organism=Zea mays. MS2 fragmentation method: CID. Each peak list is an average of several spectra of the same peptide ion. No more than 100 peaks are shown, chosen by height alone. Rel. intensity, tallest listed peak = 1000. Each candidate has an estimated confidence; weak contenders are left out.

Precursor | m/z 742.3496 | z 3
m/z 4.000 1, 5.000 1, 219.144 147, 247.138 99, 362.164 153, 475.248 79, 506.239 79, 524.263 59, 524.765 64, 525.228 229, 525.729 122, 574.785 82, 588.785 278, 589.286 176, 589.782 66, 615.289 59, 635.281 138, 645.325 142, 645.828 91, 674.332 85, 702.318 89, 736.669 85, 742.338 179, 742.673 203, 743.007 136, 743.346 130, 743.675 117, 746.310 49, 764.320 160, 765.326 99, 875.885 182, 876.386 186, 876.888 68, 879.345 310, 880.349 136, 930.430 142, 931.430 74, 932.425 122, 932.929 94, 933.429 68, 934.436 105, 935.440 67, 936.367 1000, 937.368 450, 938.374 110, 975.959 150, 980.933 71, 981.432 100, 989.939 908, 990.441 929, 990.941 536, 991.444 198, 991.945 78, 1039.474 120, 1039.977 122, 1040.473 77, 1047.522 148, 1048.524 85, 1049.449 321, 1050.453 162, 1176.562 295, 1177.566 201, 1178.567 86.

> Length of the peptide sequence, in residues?
The peptide has 19 residues.

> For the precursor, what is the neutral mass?
2224.027 Da, which is the difference m/z − 1.00728 multiplied by 3.

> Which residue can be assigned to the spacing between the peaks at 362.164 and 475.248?
The residue matching the gap of 113.084 is leucine or isoleucine (L/I), residue mass 113.084.

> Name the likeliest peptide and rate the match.
#1 FVDISKEDLELGDEEEETK (prob. 99%)

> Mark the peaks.
506.239 [y4] | 635.281 [y5] | 764.320 [y6] | 879.345 [y7] | 936.367 [y8] | 1049.449 [y9] | 525.228 [y9++] | 875.885 [y15++] | 932.425 [y16++] | 989.939 [y17++] | 1039.474 [y18++] | 247.138 [b2] | 362.164 [b3] | 475.248 [b4] | 934.436 [b8] | 1047.522 [b9] | 524.263 [b9++] | 1176.562 [b10] | 588.785 [b10++] | 645.325 [b11++] | 746.310 [y6-H2O] | 981.432 [y17-NH3++] | 219.144 [a2] | 736.669 [precursor-NH3+++] | 742.338 [precursor+++] | 524.765 [b9++ isotope] | 525.729 [y9++ isotope] | 589.286 [b10++ isotope] | 589.782 [b10++ 2nd isotope] | 645.828 [b11++ isotope] | 742.673 [precursor+++ isotope] | 743.007 [precursor+++ 2nd isotope] | 743.346 [precursor+++ 3rd isotope] | 765.326 [y6 isotope] | 876.386 [y15++ isotope] | 876.888 [y15++ 2nd isotope] | 880.349 [y7 isotope] | 932.929 [y16++ isotope] | 933.429 [y16++ 2nd isotope] | 935.440 [b8 isotope] | 937.368 [y8 isotope] | 938.374 [y8 2nd isotope] | 990.441 [y17++ isotope] | 990.941 [y17++ 2nd isotope] | 991.444 [y17++ 3rd isotope] | 1039.977 [y18++ isotope] | 1040.473 [y18++ 2nd isotope] | 1048.524 [b9 isotope] | 1050.453 [y9 isotope] | 1177.566 [b10 isotope] | 1178.567 [b10 2nd isotope]

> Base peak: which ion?
The signal at m/z 936.367 corresponds to y8, namely the last 8 residues (GDEEEETK), charge 1+.